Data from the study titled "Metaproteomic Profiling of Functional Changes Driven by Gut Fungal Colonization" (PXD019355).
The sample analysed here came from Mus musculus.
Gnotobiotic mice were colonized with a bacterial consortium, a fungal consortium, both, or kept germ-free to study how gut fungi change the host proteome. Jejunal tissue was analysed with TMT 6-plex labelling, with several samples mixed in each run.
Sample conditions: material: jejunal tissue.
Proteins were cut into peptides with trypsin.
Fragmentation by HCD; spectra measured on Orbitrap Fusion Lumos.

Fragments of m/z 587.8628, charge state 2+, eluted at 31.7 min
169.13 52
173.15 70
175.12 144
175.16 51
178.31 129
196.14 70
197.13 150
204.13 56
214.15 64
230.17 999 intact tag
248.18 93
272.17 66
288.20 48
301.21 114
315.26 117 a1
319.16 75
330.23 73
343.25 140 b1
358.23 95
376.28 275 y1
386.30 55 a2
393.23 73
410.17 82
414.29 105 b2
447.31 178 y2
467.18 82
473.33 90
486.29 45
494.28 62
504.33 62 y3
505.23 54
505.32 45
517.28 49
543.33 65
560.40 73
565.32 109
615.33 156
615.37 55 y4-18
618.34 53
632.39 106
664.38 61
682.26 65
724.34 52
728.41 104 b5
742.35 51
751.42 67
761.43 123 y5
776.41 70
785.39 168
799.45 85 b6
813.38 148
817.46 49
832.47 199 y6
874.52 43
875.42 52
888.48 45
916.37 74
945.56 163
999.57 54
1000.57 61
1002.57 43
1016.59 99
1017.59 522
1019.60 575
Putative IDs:
1. (+229.16)-LAQEGAK(+229.16), 0.55
2. (+229.16)-LAEQGAK(+229.16), 0.20
3. (+229.16)-LAADGAAK(+229.16), 0.20